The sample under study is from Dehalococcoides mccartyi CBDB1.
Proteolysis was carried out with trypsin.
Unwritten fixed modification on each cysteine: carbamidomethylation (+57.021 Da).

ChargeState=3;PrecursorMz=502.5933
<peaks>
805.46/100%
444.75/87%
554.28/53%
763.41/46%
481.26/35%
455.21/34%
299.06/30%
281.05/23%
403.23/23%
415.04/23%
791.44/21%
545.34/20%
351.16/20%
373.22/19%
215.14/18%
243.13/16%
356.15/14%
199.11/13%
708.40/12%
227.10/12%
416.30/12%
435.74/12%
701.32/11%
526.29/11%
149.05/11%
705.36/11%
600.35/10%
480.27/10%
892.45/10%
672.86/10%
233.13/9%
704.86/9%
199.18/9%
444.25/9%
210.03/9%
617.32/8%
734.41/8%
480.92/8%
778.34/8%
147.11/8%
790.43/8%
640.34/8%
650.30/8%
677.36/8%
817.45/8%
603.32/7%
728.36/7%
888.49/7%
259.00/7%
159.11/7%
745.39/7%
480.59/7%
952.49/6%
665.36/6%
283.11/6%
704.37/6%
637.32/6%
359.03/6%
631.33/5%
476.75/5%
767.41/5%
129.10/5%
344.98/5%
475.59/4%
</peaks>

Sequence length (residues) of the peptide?
Peptide length = 12 residues.

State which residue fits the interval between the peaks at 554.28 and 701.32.
Subtraction gives 147.04, which matches the residue mass of methionine (M) with oxidation (147.04).

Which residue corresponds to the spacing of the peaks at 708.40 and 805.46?
That is a gap of 97.06, so it matches proline (P) (residue mass 97.05).

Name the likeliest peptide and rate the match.
* PEEVVM[+15.9949]PYELRK - near certain, 99%

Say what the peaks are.
129.10 (y1-H2O); 147.11 (y1); 199.11 (a2); 227.10 (b2); 356.15 (b3); 403.23 (y6^2+); 416.30 (y3); 444.75 (y7-CH4SO^2+); 455.21 (b4); 476.75 (y7^2+); 481.26 (precursor-CH4SO^3+); 526.29 (y8^2+); 545.34 (y4); 554.28 (b5); 631.33 (y10-H2O^2+); 637.32 (b6-CH4SO); 640.34 (y10^2+); 672.86 (y11-CH4SO^2+); 701.32 (b6); 704.86 (y11^2+); 705.36 (y11^2+ isotope); 708.40 (y5); 805.46 (y6); 888.49 (y7-CH4SO); 952.49 (y7)

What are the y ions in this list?
y1, y3, y4, y5, y6, y7, y8, y10 and y11.

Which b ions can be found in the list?
b2, b3, b4, b5 and b6.

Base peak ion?
m/z 805.46 is assigned as y6, that is, the last 6 residues (PYELRK), charge 1+.

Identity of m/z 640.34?
m/z 640.34 is labelled y10^2+, which refers to the last 10 residues (EVVMPYELRK), charge 2+.